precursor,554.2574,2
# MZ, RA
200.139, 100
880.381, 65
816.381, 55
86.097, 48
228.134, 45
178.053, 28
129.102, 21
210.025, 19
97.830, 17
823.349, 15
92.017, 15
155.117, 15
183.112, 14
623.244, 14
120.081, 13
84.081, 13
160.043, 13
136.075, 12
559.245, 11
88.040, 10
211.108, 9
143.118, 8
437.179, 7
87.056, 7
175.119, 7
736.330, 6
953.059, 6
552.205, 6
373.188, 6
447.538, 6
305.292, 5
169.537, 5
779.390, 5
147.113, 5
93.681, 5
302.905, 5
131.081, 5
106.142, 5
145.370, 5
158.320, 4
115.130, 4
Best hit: NLGSIADM(+15.99)S(+27.99)R (prob. 90%)
Modifications: oxidation on M8 and formylation on S9 | Elemental formula: C43H74N14O18S | Monoisotopic mass: 1106.5026 Da | Taxon: Flavobacterium johnsoniae
Peak assignments:
175.119,y1
437.179,y3
552.205,y4
623.244,y5
736.330,y6
823.349,y7
880.381,y8
228.134,b2
559.245,y5-CH4SO
816.381,y8-CH4SO
211.108,b2-NH3
87.056,a1
200.139,a2
86.097,imm(L/I)
88.040,imm(D)

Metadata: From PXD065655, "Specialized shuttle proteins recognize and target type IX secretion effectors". In terms of species, the sample is from Flavobacterium johnsoniae. The sample: strain: CJ1827 (streptomycin-resistant derivative of ATCC 17061); material: cell lysate; medium: Casitone Yeast Extract (CYE); extract: anti-GFP co-immunoprecipitation after DSSO cross-linking. The proteins had been digested by trypsin. Spectrometer: Q Exactive Plus. Fragments with a clear isotope pattern were recalculated as singly charged ions.